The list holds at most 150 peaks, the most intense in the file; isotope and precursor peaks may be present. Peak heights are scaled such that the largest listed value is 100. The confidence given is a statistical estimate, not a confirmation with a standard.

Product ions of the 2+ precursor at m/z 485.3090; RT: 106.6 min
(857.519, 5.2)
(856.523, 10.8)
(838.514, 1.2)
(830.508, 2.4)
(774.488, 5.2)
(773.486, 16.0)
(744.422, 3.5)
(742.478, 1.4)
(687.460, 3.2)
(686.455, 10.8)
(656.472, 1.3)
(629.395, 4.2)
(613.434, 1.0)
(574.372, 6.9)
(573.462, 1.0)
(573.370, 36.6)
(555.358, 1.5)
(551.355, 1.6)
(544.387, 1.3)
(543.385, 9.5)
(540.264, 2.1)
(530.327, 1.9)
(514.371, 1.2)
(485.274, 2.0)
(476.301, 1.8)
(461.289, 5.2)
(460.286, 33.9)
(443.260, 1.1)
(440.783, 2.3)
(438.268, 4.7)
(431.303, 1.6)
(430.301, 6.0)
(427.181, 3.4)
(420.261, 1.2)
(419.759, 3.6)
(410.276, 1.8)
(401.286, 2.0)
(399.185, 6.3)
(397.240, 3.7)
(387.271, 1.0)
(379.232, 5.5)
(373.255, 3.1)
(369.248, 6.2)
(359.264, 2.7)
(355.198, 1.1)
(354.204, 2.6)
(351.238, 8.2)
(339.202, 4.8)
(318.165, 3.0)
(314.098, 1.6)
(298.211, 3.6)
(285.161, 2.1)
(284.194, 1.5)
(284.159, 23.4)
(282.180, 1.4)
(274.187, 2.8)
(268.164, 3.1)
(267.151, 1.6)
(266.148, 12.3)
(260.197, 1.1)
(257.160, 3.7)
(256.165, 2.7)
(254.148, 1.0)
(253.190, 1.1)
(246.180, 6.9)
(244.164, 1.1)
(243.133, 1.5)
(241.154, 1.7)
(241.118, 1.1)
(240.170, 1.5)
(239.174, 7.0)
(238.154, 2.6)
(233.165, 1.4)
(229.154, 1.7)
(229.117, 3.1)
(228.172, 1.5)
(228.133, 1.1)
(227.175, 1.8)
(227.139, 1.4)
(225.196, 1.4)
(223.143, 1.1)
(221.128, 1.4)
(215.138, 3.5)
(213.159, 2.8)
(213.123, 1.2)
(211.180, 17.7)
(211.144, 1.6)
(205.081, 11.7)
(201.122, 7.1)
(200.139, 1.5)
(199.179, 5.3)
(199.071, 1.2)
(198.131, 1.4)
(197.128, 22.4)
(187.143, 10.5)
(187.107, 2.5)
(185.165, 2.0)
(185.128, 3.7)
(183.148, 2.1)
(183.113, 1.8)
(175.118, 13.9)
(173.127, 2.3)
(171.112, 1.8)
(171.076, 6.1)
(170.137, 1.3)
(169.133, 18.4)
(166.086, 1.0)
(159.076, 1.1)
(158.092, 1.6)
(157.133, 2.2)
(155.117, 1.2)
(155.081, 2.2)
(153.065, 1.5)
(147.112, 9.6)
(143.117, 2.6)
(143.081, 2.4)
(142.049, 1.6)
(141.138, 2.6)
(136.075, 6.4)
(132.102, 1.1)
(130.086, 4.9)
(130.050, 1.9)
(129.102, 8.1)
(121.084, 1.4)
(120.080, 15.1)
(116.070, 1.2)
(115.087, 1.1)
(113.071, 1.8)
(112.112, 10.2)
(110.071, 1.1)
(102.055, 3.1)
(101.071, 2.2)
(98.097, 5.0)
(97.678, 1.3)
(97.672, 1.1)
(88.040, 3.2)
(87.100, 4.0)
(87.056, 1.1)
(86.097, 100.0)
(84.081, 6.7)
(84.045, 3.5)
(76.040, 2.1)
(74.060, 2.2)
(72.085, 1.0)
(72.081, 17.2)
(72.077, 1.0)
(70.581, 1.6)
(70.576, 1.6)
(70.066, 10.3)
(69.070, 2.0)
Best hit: (+26.02)-LGSLLSVVR
Confidence in the match: good, 85%
Runners-up: something unlisted [speculative, 15%]
Explained intensity: 54% | Bond coverage: 8 of 8 | Precursor neutral mass: 968.603 Da
Peak identities: 72.08 -> immonium V | 86.10 -> immonium L/I | 87.10 -> immonium L/I+i | 112.11 -> a1 | 158.09 -> y1-NH3 | 169.13 -> a2 | 170.14 -> a2+i | 173.13 -> int(SL-CO) | 175.12 -> y1 | 183.11 -> int(SL-H2O) | 187.11 -> int(SV) | 197.13 -> b2 | 198.13 -> b2+i | 199.18 -> int(LL-CO) | 201.12 -> int(SL) | 227.18 -> int(LL) | 256.17 -> a3 | 257.16 -> y2-NH3 | 266.15 -> b3-H2O | 267.15 -> b3-H2O+i | 274.19 -> y2 | 284.16 -> b3 | 285.16 -> b3+i | 369.25 -> a4 | 373.26 -> y3 | 379.23 -> b4-H2O | 397.24 -> b4 | 443.26 -> y4-NH3 | 460.29 -> y4 | 461.29 -> y4+i | 476.30 -> precursor-H2O²⁺ | 555.36 -> y5-H2O | 573.37 -> y5 | 574.37 -> y5+i | 686.46 -> y6 | 687.46 -> y6+i | 773.49 -> y7 | 774.49 -> y7+i | 830.51 -> y8

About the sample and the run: Digested with trypsin. Mass spectrometer Q Exactive Plus, fragmentation HCD.